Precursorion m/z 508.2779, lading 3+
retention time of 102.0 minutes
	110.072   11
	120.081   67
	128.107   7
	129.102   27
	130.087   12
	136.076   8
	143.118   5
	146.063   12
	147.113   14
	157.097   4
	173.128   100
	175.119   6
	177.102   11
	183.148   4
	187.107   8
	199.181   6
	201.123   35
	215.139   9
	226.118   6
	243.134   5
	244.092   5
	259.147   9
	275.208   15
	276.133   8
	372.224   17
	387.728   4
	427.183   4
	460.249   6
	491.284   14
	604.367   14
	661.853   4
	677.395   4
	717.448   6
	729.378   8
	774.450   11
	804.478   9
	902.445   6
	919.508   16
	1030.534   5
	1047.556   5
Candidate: SLAGFQDSILTDKK (confidence 0.90)
Elemental formula: C67H111N17O23; Matched intensity: 74%; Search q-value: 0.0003; From protein: Conserved oligomeric Golgi complex subunit 7 (Cog7, Q3UM29); Location: 509-522; Measured neutral mass: 1521.812 Da
What each peak is: a2+ = 173.128, imm(F) = 120.081, b2+ = 201.123, y1-H2O+ = 129.102, y3-H2O+ = 372.224, y8+ = 919.508, y2+ = 275.208, y4+ = 491.284, y5+ = 604.367, y1+ = 147.113, y1-NH3+ = 130.087, y7+ = 804.478, internal LT = 215.139, y3-NH3++ = 187.107, internal FQ = 276.133, y6+ = 717.448, y9+ = 1047.556, y9-NH3+ = 1030.534, internal QD = 244.092, y12++ = 661.853

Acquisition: Sample origin: Mus musculus. Sample conditions: material: whole brain lysate immunoprecipitate; treatment: anti-Gαo IP, GDP; dose: 100 µM nucleotide; extract: gel plug in-gel tryptic digest. Digestion enzyme: trypsin. The data come from Q Exactive Plus.